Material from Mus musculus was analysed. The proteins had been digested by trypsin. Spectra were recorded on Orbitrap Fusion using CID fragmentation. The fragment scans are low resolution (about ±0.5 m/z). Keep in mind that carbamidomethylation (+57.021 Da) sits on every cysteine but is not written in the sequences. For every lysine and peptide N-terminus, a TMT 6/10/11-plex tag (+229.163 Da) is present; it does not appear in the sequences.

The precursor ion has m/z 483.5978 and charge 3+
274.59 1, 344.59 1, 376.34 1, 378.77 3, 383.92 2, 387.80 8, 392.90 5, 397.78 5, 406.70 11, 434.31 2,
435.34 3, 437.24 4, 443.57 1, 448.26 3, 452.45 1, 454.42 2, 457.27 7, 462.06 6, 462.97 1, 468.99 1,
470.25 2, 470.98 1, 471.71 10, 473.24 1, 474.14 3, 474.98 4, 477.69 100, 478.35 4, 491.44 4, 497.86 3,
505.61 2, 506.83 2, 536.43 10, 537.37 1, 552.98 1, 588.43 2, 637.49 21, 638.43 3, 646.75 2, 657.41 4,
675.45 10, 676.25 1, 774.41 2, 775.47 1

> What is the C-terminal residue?
R, arginine.

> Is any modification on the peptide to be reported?
Negative.

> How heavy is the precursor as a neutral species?
1447.772 Da, found by subtracting 1.00728 from the m/z and multiplying the difference by 3.

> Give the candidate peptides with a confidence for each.
NFPSHTVYVR
ID confidence: 99%

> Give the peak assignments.
437.24 y3
536.43 y4
637.49 y5
387.80 y6++
491.44 b2
675.45 b4
406.70 b5++
457.27 b6++
657.41 b4-H2O
397.78 b5-H2O++
497.86 b7-H2O++
477.69 precursor-H2O+++
537.37 y4 13C
638.43 y5 13C

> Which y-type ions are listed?
y3, y4, y5 and y6.

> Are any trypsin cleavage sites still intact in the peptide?
No missed sites.

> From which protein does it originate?
Titin (Ttn, A2ASS6), residues 28269 to 28278.